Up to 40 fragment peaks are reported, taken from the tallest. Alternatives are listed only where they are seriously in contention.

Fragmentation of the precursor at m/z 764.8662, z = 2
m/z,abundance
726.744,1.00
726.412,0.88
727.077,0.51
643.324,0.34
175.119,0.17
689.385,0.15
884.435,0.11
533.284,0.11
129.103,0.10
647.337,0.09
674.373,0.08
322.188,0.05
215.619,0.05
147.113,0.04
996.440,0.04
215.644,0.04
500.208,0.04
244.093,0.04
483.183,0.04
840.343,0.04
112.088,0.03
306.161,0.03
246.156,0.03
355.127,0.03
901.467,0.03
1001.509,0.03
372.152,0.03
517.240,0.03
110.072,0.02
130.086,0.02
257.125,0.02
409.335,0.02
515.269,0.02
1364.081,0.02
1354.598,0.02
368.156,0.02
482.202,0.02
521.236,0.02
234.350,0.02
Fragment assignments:
- y1 +R, 175.119
- y4 +PFN, 533.284
- y5 +R, 689.385
- y7 +PD, 901.467
- y8^2 +Q, 515.269
- y10^2 +QQ, 643.324
- b2 +QD, 244.093
- b3 +Q, 372.152
- b4 +Q, 500.208
- b7 +QPD, 840.343
- b8 +R, 996.440
- b11 +PFN, 1354.598
- y7-17, 884.435
- b3-17, 355.127
- b4-18, 482.202
- b4-17, 483.183
- imm. R-17, 112.088
Candidate: QDQQQPDRPFNR
Reliability: 0.99
Modified residues: none
Error: -0.0 ppm
Intensity explained: 28%
Bonds covered: 7 of 11
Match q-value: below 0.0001
Protein match: PHD finger protein 3 (Phf3, B2RQG2)
Residues: 1888-1899
Measured neutral mass: 1527.718 Da

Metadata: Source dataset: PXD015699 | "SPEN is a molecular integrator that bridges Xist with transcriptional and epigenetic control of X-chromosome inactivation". The sample was obtained from Mus musculus. Sample details: material: nuclear extract; extract: GFP-trap immunoprecipitate. The peptides come from proteins digested with trypsin. Acquisition: HCD on Q Exactive HF-X.